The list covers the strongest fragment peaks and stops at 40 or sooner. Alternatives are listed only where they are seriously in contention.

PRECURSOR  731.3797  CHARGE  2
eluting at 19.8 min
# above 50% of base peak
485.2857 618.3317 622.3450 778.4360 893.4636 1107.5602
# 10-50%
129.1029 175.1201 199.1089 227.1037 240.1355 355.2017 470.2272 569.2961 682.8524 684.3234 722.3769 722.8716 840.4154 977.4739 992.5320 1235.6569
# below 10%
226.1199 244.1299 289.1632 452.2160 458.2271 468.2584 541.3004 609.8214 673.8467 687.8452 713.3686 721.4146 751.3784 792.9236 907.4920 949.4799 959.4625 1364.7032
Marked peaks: {"y1 +R": 175.1201, "y2 +N": 289.1632, "y4 +PV": 485.2857, "y5 +H": 622.3450, "y6 +V": 721.4146, "y7 +G": 778.4360, "y8 +D": 893.4636, "y9 +V": 992.5320, "y10 +D": 1107.5602, "y11 +K": 1235.6569, "y11^2": 618.3317, "y12 +E": 1364.7032, "y12^2": 682.8524, "b2 +PE": 227.1037, "b3 +K": 355.2017, "b4 +D": 470.2272, "b5 +V": 569.2961, "b6 +D": 684.3234, "b8 +GV": 840.4154, "b9 +H": 977.4739, "y4-17": 468.2584, "y11-17^2": 609.8214, "y12-18^2": 673.8467, "b4-18": 452.2160, "b9-18": 959.4625, "a2": 199.1089, "a5": 541.3004, "a9": 949.4799, "precursor-18^2": 722.3769, "precursor-17^2": 722.8716, "internal KD": 244.1299, "internal KDVD": 458.2271}
Candidates, best first:
1. PEKDVDGVHPVNR | 0.99
Chemical formula: C62H100N20O21
Theoretical neutral mass: 1460.7372 Da
Bond coverage: 11 of 12
Source protein: Bifunctional protein FolD (folD, A0A8S0WGR9)
Measured neutral mass: 1460.745 Da
Peptide ends: one end was not made by the enzyme

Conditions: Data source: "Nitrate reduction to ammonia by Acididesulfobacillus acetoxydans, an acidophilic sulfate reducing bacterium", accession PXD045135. The sample was sourced from Acididesulfobacillus acetoxydans. Experimental condition: strain: DSM 29876; material: cells; medium: anoxic basal medium with glycerol and yeast extract; time: mid-exponential phase; treatment: sulfate as electron acceptor (20 mM sulfate). Enzyme: trypsin. Instrument used: Orbitrap Exploris 480. Fragmentation used: HCD.